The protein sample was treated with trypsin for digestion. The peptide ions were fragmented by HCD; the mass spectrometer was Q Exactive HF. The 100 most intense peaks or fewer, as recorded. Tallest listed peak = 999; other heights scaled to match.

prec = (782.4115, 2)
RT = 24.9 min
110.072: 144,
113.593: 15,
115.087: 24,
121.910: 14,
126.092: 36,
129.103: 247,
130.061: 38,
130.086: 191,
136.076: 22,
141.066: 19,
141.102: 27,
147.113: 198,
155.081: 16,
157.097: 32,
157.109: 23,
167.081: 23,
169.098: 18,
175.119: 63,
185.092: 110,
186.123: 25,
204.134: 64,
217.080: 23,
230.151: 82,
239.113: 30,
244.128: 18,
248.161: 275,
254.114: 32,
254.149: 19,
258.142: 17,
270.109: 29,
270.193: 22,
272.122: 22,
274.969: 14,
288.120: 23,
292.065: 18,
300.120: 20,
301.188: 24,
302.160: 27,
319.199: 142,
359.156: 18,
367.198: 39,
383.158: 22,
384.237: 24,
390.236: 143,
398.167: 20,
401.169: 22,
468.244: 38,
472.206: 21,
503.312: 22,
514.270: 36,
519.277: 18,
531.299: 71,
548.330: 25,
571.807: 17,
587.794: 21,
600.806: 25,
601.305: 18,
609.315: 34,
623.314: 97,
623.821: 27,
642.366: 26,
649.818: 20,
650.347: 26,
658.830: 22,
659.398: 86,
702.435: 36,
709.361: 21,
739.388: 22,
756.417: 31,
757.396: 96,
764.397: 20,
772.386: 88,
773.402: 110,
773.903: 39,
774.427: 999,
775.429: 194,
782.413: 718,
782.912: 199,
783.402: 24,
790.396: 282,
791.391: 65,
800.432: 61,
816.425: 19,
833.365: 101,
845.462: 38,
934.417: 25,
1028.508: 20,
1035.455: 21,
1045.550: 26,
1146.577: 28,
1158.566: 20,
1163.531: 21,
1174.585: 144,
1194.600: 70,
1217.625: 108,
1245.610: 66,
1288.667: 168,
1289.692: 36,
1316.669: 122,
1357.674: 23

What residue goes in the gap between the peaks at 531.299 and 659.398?
Gap of 128.099 observed, consistent with residue mass 128.095 for lysine (K).

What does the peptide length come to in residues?
Residue count: 15.

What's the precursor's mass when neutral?
1562.808 Da, the result of (m/z minus 1.00728) times 2.

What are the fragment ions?
y1+ +K at 147.113; y2+ +T at 248.161; y3+ +A at 319.199; y4+ +A at 390.236; y5+ +E at 519.277; y8+ +PSS at 790.396; b2+ +RL at 270.193; b4+ +GG at 384.237; b5+ +F at 531.299; b6+ +K at 659.398; b7+ +D at 774.427; b10+ +PSS at 1045.550; b11+ +E at 1174.585; b11++ at 587.794; b12+ +A at 1245.610; b12++ at 623.314; b13+ +A at 1316.669; b13++ at 658.830; b14++ +T at 709.361; y1-H2O+ at 129.103; y1-NH3+ at 130.086; y2-H2O+ at 230.151; y3-H2O+ at 301.188; y8-H2O+ at 772.386; b5-NH3+ at 514.270; b6-NH3+ at 642.366; b7-H2O+ at 756.417; b7-NH3+ at 757.396; b10-NH3+ at 1028.508; b13-H2O++ at 649.818; a5+ at 503.312; a12+ at 1217.625; a13+ at 1288.667; parent-H2O++ at 773.402; parent++ at 782.413; int. PS-CO at 157.097; int. PS-H2O at 167.081; int. PS at 185.092; int. SE at 217.080; int. KD at 244.128; int. PSS-H2O at 254.114; int. SEA-H2O at 270.109; int. PSS at 272.122; int. SEA at 288.120; int. DPS at 300.120; int. SEAA at 359.156; int. PSSE at 401.169; int. PSSEA at 472.206; b12++ isotope at 623.821; parent-H2O++ isotope at 773.903; b7+ isotope at 775.429; parent++ isotope at 782.912

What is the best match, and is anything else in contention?
RLGGFKDPSSEAATK
Confidence: 99%

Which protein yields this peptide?
(thale cress) hypothetical protein (AT9943_LOCUS16653, A0A7G2F0M0), residues 532 to 546 (other genes whose proteins hold it: 3).

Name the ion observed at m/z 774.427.
The peak at m/z 774.427 is the ion b7+, which here means the first 7 residues (RLGGFKD), charge 1+.

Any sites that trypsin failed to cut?
After R1 and K6; 2 in total.